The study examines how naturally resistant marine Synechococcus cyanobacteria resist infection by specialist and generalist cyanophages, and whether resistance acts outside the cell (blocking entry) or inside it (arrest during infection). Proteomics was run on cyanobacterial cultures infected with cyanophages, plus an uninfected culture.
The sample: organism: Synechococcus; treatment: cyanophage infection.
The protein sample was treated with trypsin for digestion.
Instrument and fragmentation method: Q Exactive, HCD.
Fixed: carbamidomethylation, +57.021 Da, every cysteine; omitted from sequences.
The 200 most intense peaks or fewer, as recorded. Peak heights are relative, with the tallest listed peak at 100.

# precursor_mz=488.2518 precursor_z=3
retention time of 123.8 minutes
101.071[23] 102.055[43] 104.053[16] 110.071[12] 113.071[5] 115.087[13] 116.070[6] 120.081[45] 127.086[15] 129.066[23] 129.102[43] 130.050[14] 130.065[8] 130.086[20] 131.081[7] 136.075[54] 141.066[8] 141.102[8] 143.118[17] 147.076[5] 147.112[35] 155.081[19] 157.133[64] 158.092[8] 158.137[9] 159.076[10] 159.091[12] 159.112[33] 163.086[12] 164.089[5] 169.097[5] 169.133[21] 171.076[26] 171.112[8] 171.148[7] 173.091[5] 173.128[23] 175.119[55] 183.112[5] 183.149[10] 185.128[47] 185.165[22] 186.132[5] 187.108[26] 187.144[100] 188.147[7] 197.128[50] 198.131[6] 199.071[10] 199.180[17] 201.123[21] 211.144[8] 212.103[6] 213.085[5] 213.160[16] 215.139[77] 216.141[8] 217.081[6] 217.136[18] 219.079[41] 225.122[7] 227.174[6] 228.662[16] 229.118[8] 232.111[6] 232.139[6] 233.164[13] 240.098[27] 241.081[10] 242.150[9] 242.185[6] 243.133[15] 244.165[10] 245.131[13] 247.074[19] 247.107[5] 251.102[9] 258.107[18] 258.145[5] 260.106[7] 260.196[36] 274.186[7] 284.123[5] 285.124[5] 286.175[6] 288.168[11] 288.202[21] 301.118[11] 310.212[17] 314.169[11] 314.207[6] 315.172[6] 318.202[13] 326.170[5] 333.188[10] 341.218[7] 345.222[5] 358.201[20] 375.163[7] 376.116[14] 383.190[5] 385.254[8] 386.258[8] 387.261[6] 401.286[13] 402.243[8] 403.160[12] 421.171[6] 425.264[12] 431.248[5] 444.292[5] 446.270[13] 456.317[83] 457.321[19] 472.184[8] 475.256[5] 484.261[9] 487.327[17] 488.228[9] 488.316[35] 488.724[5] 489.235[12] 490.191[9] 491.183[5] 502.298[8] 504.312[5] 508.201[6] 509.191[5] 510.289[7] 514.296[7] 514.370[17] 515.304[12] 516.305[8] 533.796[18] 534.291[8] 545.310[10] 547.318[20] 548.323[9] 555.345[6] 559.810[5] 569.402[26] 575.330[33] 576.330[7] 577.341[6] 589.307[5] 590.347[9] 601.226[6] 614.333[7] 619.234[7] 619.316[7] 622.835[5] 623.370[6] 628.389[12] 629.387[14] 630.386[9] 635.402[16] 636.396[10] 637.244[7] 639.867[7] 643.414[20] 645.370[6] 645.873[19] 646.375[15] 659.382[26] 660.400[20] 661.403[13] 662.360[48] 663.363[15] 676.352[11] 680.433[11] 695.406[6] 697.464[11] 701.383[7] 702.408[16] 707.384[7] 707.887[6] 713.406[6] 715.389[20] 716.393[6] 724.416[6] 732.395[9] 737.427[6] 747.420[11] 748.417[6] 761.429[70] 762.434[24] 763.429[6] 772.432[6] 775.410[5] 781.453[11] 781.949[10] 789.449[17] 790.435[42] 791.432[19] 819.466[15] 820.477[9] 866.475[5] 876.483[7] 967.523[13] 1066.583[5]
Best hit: EQYSEEQLPVIK (99%)
Modified residues: none; Molecular formula: C65H103N15O23; Calculated monoisotopic mass: 1461.7351 Da; Intensity explained: 18%; Bonds covered: 9 of 11; Precursor neutral mass: 1461.734 Da; Order not fixed by the main ion series: E1-Q2, P9-V10
Peak annotations:
101.071: immonium Q
102.055: a1+
129.102: y1-H2O+
130.086: y1-NH3+
136.075: immonium Y
147.112: y1+
228.662: y4++
240.098: b2-H2O+
241.081: b2-NH3+
242.185: y2-H2O+
258.107: b2+
260.196: y2+
403.160: b3-H2O+
421.171: b3+
456.317: y4+
457.321: y4+ iso1
490.191: b4-H2O+
508.201: b4+
569.402: y5+
619.234: b5-H2O+
637.244: b5+
680.433: y6-NH3+
697.464: y6+